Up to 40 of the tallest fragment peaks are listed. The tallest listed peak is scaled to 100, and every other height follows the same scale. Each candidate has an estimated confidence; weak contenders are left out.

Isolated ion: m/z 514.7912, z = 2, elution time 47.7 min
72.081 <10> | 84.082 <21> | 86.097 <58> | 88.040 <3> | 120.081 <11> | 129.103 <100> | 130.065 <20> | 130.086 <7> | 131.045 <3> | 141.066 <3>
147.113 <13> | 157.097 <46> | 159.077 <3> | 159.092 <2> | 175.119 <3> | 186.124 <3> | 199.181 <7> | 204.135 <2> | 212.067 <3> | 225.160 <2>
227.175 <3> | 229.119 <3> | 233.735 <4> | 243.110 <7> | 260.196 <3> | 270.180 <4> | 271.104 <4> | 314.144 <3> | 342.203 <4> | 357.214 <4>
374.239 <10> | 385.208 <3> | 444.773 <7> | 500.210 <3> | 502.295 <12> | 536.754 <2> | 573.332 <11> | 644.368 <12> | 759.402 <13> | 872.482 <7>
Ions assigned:
y1 +K 147.113
y2 +L 260.196
y3 +N 374.239
y5 +GA 502.295
y6 +A 573.332
y7 +A 644.368
y8 +D 759.402
y9 +L 872.482
b1 +[Carbamyl]-I 157.097
b2 +L 270.180
b3 +D 385.208
y1-NH3 130.086
a1 129.103
a3 357.214
int(LD) 229.119
int(GAN) 243.110
int(AGAN) 314.144
imm K-NH3 84.082
imm L/I 86.097
imm D 88.040
ID: [Carbamyl]-ILDAAGANLK
Estimated probability: 0.99
Formula: C44H77N13O15
Calculated mass: 1027.5662 Da
Backbone bonds with an ion: 8 of 9
Species: Homo sapiens
Precursor neutral mass: 1027.568 Da
Stretches of unproven order: G6-A7

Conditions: Taxon: Homo sapiens. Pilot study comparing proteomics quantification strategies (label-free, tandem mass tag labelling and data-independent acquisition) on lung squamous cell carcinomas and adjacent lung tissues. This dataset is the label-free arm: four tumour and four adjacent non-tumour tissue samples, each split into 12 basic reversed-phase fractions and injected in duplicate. The sample: material: lung tissue; clinical group: lung squamous cell carcinoma tumor; method: label-free LC-MS/MS, Q Exactive, basic reversed-phase fractionation; fraction: bRPLC fraction 07. The proteins underwent trypsin digestion. The experiment used HCD for fragmentation.